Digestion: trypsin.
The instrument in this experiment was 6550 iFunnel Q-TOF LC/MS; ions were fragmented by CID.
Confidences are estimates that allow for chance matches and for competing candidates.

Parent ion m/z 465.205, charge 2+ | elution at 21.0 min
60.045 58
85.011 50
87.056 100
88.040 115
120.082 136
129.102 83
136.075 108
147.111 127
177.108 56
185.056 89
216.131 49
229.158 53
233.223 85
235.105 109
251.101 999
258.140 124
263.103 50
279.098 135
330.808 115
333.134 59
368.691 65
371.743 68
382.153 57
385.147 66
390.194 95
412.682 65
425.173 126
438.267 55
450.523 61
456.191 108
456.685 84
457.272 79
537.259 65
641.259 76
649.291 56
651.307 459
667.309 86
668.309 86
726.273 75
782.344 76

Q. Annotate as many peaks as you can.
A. a2 (251.101), y5 (651.307), immonium F (120.082), b2 (279.098), y1 (147.111), y2-NH3 (258.140), a1 (88.040), parent-H2O^2+ (456.191), immonium Y (136.075), y3 (390.194), parent-NH3^2+ (456.685), y4 (537.259)

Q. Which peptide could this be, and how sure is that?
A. DYNFDQK (good)

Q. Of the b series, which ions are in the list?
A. b2.

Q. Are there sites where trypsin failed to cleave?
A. The peptide contains none.

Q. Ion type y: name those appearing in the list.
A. y1, y3, y4 and y5.